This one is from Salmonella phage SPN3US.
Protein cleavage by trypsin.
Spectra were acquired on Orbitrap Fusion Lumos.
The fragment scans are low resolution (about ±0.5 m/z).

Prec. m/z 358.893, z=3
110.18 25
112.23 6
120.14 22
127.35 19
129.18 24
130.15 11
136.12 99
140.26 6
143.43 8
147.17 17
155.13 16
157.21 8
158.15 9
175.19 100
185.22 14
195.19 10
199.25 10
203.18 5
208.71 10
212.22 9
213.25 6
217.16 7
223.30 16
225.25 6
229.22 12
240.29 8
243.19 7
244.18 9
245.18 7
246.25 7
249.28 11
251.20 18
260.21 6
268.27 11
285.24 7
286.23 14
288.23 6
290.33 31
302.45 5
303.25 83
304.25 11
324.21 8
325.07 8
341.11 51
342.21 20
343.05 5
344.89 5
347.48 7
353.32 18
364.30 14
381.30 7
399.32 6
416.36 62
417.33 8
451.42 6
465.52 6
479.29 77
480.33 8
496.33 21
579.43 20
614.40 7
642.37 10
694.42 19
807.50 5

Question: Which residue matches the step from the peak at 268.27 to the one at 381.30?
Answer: A gap of 113.03 fits leucine or isoleucine (L/I), residue mass 113.08.

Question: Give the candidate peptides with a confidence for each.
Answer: [+26.0157]-KLLDYLKR
Estimated confidence: fairly high
Other possibilities: none found

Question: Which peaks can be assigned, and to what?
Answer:
imm(Y)	136.12
b1	155.13
y1-NH3	158.15
y1	175.19
y3^2+	208.71
b2-NH3	251.20
b2	268.27
y2-H2O	285.24
y2-NH3	286.23
y4^2+	290.33
y2	303.25
b3-NH3	364.30
b3	381.30
y3-NH3	399.32
y3	416.36
y3 isotope	417.33
b4	496.33
y4	579.43
y5	694.42
y6	807.50